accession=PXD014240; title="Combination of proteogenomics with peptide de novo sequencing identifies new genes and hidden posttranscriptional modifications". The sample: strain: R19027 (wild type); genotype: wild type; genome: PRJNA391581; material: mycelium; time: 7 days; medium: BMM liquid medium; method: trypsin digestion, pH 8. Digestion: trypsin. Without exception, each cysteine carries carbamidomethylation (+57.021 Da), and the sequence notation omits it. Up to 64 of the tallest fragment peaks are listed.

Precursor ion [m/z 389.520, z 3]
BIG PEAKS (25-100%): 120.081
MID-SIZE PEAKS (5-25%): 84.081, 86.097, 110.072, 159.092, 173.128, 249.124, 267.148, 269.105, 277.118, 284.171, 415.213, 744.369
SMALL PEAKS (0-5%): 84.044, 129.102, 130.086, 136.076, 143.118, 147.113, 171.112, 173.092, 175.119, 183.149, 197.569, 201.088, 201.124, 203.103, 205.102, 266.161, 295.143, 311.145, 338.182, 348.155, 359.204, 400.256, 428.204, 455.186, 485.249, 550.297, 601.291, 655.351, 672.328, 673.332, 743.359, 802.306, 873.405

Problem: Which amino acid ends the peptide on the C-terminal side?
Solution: K (lysine).

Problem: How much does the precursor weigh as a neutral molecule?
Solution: In daltons, 1165.538, from (m/z − 1.00728) × 3.

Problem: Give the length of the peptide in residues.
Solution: Number of residues: 9.

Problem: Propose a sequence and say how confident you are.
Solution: FFEAAWMHK (99%)

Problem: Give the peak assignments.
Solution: 147.11 y1, 284.17 y2, 415.21 y3, 601.29 y4, 672.33 y5, 743.36 y6, 295.14 b2, 129.10 y1-H2O, 130.09 y1-NH3, 266.16 y2-H2O, 267.15 a2, 173.09 internal EA-CO, 201.09 internal EA, 249.12 internal FE-CO, 269.11 internal MH, 277.12 internal FE, 348.16 internal FEA, 455.19 internal WMH, 84.04 immonium E-H2O, 84.08 immonium K-NH3, 110.07 immonium H, 120.08 immonium F, 159.09 immonium W

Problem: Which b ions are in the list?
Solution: b2.